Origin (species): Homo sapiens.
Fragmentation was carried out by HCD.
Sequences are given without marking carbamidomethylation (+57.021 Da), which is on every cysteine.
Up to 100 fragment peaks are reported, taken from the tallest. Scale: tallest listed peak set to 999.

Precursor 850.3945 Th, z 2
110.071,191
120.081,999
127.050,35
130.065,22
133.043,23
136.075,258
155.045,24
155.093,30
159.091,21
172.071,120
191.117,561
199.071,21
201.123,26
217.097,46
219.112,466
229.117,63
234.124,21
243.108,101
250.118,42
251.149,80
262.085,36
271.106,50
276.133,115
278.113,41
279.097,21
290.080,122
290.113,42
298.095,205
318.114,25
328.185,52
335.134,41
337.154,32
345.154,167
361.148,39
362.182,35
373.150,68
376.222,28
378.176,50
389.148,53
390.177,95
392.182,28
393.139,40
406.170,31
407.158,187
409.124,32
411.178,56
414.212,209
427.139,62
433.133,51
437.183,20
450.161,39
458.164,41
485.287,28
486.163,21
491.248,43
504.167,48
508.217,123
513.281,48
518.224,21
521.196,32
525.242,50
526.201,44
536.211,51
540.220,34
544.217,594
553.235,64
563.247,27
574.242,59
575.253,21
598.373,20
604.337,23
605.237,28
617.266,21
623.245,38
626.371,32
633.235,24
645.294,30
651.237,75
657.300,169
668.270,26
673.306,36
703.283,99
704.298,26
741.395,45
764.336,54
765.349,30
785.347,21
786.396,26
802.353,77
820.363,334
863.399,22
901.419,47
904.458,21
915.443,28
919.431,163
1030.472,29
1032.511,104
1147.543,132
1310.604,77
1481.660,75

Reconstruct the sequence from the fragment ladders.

Precursor m/z = 850.3945, charge = 2+, neutral mass = 1698.774 Da.

Stepping through the y ions from the C-terminus, beginning from water plus a proton (19.018):
y(n) 407.158: +388.140 = residues left unassigned
y(n) 544.217: +137.059 = H
y(n) 657.300: +113.083 = L/I
y(n) 820.363: +163.063 = Y
y(n) 919.431: +99.068 = V
y(n) 1032.511: +113.080 = L/I
y(n) 1147.543: +115.032 = D
y(n) 1310.604: +163.061 = Y
y(n) 1481.660: +171.056 = tentatively G + N, order unknown
Between the last y ion and the whole peptide (MH+): 218.12 = tentatively A + F, order unknown

In the b series, reading runs from the N-terminus and begins at a proton (1.007):
b2 219.112: +218.105 = tentatively A + F, order unknown
b3 276.133: +57.021 = G
b4 390.177: +114.044 = N
b5 553.235: +163.058 = Y
b6 668.270: +115.035 = D

Putting the steps together: <gap 218.105>GNYDLVYLH<gap 388.140>. This is not a full sequence. Any L could be I.

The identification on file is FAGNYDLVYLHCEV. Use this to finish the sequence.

The gap of 218.105 is FA, calculated 218.106.
The gap of 388.140 is C(+57.02)EV, calculated 388.142.
Total: 1698.771 Da calculated, 1698.774 Da from the precursor.

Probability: 99%
Fragment ions:
| m/z | ion |
|---|---|
| 110.071 | imm H |
| 120.081 | imm F |
| 133.043 | imm C(cam) |
| 136.075 | imm Y |
| 172.071 | int. GN |
| 191.117 | a_2 |
| 219.112 | b_2 |
| 229.117 | y_2-18 |
| 243.108 | int. AGN |
| 250.118 | int. NY-28 |
| 251.149 | int. LH |
| 262.085 | int. CE-28 |
| 276.133 | b_3 |
| 278.113 | int. NY |
| 279.097 | int. YD |
| 290.080 | int. CE |
| 298.095 | int. HC |
| 328.185 | int. DLV |
| 335.134 | int. GNY |
| 362.182 | a_4 |
| 373.150 | b_4-17 |
| 376.222 | int. LVY |
| 389.148 | y_3-18 |
| 390.177 | b_4 |
| 392.182 | int. YDL |
| 393.139 | int. NYD |
| 406.170 | int. AGNY |
| 407.158 | y_3 |
| 411.178 | int. LHC |
| 414.212 | int. YLH |
| 427.139 | int. HCE |
| 450.161 | int. GNYD |
| 491.248 | int. YDLV |
| 513.281 | int. VYLH |
| 525.242 | a_5 |
| 526.201 | y_4-18 |
| 536.211 | b_5-17 |
| 540.220 | int. LHCE |
| 544.217 | y_4 |
| 553.235 | b_5 |
| 574.242 | int. YLHC |
| 651.237 | b_6-17 |
| 657.300 | y_5 |
| 668.270 | b_6 |
| 802.353 | y_6-18 |
| 820.363 | y_6 |
| 901.419 | y_7-18 |
| 919.431 | y_7 |
| 1032.511 | y_8 |
| 1147.543 | y_9 |
| 1310.604 | y_10 |
| 1481.660 | y_12 |